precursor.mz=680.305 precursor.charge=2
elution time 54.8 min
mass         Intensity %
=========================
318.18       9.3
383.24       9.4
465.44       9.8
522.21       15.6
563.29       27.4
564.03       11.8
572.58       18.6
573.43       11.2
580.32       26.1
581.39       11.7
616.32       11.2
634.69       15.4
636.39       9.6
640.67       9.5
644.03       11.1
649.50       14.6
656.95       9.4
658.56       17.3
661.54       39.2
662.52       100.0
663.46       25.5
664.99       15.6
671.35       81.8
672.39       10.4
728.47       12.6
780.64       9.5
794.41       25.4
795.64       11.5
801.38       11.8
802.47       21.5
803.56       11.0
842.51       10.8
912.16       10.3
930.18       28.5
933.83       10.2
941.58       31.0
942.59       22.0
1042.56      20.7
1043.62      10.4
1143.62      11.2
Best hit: TDTTFDVNFGDK (90%)
Modifications: none
Molecular formula: C59H86N14O23
Matched intensity: 38%
Cleavages seen: 5 of 11
Source protein: Alpha-1,4 glucan phosphorylase (SAMN02745229_03472, A0A1M6D8T3)
Position in protein: 172-183
Species: Butyrivibrio fibrisolvens
Precursor neutral mass: 1358.595 Da
Fragment annotation: 580.32 is y5 | 794.41 is y7 | 941.58 is y8 | 1042.56 is y9 | 1143.62 is y10 | 572.58 is y10++ | 318.18 is b3 | 563.29 is y5-NH3 or y10-H2O++ | 671.35 is precursor-H2O++ | 581.39 is y5 isotope | 942.59 is y8 isotope | 1043.62 is y9 isotope

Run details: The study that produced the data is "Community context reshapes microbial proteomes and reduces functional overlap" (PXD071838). Protease used: trypsin. Fragmented by CID. Low-resolution MS/MS; allow 0.5 m/z on fragment masses.